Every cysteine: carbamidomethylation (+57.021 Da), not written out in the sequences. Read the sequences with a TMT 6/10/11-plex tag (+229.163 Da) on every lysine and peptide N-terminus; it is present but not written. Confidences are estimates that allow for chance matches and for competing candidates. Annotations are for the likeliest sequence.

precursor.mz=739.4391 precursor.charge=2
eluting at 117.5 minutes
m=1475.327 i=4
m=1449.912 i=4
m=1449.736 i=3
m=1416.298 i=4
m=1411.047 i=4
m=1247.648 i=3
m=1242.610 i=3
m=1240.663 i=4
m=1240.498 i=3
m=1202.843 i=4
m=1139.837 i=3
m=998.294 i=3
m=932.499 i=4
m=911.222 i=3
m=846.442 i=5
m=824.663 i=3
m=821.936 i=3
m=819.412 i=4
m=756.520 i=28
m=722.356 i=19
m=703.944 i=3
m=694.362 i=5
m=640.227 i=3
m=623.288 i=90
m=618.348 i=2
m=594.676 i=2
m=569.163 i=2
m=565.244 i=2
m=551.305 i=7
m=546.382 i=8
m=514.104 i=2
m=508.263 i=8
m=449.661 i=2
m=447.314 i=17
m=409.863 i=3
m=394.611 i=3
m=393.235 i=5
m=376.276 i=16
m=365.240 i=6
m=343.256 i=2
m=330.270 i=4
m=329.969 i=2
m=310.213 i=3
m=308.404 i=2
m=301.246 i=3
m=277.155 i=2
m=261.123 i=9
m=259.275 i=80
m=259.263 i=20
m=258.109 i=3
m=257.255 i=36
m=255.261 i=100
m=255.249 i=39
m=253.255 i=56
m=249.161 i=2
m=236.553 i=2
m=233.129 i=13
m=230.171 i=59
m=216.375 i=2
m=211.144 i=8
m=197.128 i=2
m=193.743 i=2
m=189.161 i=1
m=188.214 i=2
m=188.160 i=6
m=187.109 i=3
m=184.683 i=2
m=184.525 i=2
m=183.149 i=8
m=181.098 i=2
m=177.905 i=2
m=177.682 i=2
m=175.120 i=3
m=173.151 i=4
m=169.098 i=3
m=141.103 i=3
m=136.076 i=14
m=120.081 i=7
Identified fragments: y(1) +K at 376.276, y(2) +A at 447.314, y(3) +V at 546.382, y(5) +PL at 756.520, b(1) +Y at 393.235, b(2) +D at 508.263, b(3) +D at 623.288, b(4) +V at 722.356, b(5) +P at 819.412, b(6) +L at 932.499, a(1) at 365.240, a(4) at 694.362, internal VPL at 310.213, imm. Y at 136.076, intact tag at 230.171
Best hit: YDDVPLVAK
Reliability: high, 99%
Modifications: only the fixed ones
Theoretical neutral mass: 1476.8594 Da
Precursor mass error: +2.9 ppm
Matched intensity: 35%
Cleavages seen: 8 of 8
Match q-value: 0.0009
Order not fixed by the main ion series: none

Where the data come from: The sample under study is from Mytilus galloprovincialis. Sample conditions: run type: fraction series; material: hemocytes; tmt mix: 5 control and 5 Vibrio splendidus infected pools; fraction: high pH fraction 4. Proteins were proteolysed with trypsin. Acquisition instrument: LTQ Orbitrap Elite.